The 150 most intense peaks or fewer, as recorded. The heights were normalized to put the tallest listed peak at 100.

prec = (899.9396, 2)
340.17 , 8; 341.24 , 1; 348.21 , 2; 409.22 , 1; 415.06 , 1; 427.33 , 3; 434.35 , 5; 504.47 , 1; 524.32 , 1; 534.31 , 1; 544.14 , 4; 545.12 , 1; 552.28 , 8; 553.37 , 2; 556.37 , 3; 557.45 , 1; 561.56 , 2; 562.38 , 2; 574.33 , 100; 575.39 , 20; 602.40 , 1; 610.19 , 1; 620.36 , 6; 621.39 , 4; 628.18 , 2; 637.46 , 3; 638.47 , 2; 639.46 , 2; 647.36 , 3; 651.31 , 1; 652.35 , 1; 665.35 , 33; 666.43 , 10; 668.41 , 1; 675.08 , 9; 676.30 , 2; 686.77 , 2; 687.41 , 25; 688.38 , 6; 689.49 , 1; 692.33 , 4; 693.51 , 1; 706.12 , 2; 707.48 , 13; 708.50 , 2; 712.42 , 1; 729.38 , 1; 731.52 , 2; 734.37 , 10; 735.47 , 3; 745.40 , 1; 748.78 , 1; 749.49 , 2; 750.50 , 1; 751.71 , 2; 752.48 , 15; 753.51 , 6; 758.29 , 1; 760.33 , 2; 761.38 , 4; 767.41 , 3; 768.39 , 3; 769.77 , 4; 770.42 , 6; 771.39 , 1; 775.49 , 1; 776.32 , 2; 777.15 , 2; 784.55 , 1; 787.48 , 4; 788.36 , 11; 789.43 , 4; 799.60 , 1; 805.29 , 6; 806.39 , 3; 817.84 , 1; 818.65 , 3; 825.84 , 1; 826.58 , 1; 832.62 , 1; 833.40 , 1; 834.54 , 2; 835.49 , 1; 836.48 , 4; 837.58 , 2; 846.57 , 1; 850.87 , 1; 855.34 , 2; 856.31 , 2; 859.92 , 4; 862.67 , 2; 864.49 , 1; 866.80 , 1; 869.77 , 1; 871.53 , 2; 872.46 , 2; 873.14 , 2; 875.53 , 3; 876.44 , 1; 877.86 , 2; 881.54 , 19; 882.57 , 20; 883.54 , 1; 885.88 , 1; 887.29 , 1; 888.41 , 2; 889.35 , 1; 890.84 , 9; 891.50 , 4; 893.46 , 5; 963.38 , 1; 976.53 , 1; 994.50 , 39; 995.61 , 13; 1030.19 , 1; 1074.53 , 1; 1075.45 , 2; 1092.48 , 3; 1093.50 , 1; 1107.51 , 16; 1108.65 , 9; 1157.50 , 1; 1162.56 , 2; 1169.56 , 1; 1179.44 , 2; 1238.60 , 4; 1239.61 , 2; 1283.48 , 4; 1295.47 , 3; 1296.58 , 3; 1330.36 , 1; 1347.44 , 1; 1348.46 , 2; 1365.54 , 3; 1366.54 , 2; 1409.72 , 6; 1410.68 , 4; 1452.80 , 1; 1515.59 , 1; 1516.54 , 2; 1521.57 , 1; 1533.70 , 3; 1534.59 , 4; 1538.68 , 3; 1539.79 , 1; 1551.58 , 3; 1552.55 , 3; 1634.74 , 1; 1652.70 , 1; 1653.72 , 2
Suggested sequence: FIENGMITGESWSVTK
Posterior probability: 99%
Molecular formula: C80H123N19O26S
Monoisotopic mass: 1797.8607 Da
Bonds covered: 11 of 15
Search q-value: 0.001
Precursor neutral mass: 1797.865 Da
Order taken from the database: F1-I2, N4-G5, S13-V14, T15-K16
Peaks accounted for: 994.50 y(9), 1107.51 y(10), 707.48 y(6), 995.61 y(9) iso1, 788.36 b(7)-NH3, 675.08 b(6)-NH3, 890.84 precursor-H2O++, 1108.65 y(10) iso1, 1409.72 y(13), 620.36 y(5), 805.29 b(7), 434.35 y(4), 893.46 y(8), 692.33 b(6), 1238.60 y(11), 787.48 b(7)-H2O, 1410.68 y(13) iso1, 789.43 b(7)-NH3 iso1, 836.48 y(7), 544.14 b(5)-NH3, 1534.59 b(14)-NH3, 1092.48 b(10), 875.53 y(8)-H2O, 1365.54 b(12), 1538.68 y(14), 1533.70 b(14)-H2O, 1551.58 b(14), 1552.55 b(14) iso1, 806.39 b(7) iso1, 1075.45 b(10)-NH3, 1239.61 y(11) iso1, 1348.46 b(12)-NH3, 1162.56 b(11)-NH3, 837.58 y(7) iso1, 1179.44 b(11), 708.50 y(6) iso1, 1366.54 b(12) iso1, 1539.79 y(14) iso1, 545.12 b(5)-NH3 iso1, 1093.50 b(10) iso1, 693.51 b(6) iso1

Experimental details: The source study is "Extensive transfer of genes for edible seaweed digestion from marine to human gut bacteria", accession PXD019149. The sample is from Bacteroides thetaiotaomicron. Bacteroides thetaiotaomicron strain 3731 was grown on seaweed-derived carrageenan or galactose as the sole carbon source, in triplicate. Soluble, secreted and membrane proteomes were enriched and analysed by LC-MS/MS to find proteins used in seaweed polysaccharide degradation. Sample details: strain: 3731. The protein sample was treated with trypsin for digestion. Note that the instrument was LTQ Orbitrap Classic. Low-resolution MS/MS; allow 0.5 m/z on fragment masses.